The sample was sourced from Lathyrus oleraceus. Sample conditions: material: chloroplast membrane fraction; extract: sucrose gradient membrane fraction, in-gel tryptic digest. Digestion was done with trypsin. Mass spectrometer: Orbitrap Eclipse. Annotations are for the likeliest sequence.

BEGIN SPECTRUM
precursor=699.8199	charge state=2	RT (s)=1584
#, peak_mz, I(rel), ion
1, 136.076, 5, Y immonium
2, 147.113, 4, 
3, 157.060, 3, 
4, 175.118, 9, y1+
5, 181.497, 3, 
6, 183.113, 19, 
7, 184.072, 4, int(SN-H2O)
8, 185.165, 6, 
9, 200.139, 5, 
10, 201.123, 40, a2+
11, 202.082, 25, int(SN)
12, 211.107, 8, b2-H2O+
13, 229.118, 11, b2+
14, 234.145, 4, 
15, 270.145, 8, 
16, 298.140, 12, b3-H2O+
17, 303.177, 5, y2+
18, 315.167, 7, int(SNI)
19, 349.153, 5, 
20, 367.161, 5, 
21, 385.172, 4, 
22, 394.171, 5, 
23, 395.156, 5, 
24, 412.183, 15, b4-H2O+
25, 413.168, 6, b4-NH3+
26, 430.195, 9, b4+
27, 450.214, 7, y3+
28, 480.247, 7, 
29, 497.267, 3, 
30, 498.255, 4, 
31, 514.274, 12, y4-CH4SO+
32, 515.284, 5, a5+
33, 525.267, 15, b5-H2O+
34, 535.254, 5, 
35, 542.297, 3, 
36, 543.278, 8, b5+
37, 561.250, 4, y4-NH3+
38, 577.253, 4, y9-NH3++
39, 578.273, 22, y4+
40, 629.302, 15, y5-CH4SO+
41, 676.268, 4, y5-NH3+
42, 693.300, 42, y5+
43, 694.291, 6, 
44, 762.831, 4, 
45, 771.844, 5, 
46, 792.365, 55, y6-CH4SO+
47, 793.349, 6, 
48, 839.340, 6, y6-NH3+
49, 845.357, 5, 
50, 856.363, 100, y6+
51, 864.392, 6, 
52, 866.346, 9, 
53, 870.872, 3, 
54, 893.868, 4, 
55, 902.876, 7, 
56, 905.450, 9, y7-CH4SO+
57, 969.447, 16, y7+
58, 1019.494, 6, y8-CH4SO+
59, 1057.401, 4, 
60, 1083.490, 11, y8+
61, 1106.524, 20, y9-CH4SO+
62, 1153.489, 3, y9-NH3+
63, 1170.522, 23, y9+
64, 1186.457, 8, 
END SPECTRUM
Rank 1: EVSNIYDQM[Oxidation]QR
Assignment confidence: 0.99
Mods: oxidation on M9; Calculated monoisotopic mass: 1397.6245 Da; Error: +0.5 ppm; Bonds covered: 9 of 10; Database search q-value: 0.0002; Source protein: Pentatricopeptide repeat-containing protein (KIW84_066295, A0A9D5A8F1); Protein positions: 333-343; Measured neutral mass: 1397.625 Da